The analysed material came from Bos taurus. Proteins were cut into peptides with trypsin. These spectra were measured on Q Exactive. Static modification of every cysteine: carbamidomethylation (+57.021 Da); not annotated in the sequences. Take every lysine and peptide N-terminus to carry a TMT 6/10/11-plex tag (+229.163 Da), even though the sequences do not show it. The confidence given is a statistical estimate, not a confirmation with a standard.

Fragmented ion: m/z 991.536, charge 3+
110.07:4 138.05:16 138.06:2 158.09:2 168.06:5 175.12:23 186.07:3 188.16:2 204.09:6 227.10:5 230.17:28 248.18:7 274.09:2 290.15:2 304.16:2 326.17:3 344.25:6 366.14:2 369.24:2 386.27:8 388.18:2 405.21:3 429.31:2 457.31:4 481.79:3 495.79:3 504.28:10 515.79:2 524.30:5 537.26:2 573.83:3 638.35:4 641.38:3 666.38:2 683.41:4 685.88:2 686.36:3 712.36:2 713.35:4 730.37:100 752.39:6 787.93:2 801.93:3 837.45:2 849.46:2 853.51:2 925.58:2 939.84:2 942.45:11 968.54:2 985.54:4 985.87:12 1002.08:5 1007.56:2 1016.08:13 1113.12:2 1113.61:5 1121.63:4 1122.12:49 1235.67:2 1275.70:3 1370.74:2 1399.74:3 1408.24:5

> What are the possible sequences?
RAPELGHGVEGGNVAKPDPEVTER (99%)

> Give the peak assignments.
730.37 y6; 1122.12 b18^2; 230.17 cleaved tag; 175.12 y1; 1016.08 b16^2; 985.87 p-NH3^3; 942.45 y8; 504.28 y4; 386.27 b1; 752.39 b13^2; 524.30 b8^2; 1113.61 b18-NH3^2; 227.10 internal PE; 683.41 b4; 457.31 b2; 110.07 imm(H); 638.35 b10^2; 713.35 y6-NH3; 1275.70 b10; 573.83 b9^2; 495.79 b7^2; 1399.74 b23^2; 405.21 y3; 641.38 internal AKPD; 801.93 b14^2; 326.17 internal PEV; 429.31 a2; 1370.74 y10; 853.51 b6; 712.36 y6-H2O; 515.79 b8-NH3^2; 837.45 b15^2; 849.46 y14^2; 158.09 y1-NH3; 304.16 y2; 666.38 b4-NH3; 388.18 y3-NH3; 1113.12 b18-H2O^2; 685.88 y10^2; 1007.56 b16-NH3^2

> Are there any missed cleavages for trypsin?
Number missed: 1, directly after R1.

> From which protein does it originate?
Hemopexin (HPX, Q3SZV7), residues 28 to 51.

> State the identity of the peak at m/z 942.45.
It is y8 at m/z 942.45: the last 8 residues (PDPEVTER), charge 1+.

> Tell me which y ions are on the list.
y1, y2, y3, y4, y6, y8, y10 and y14.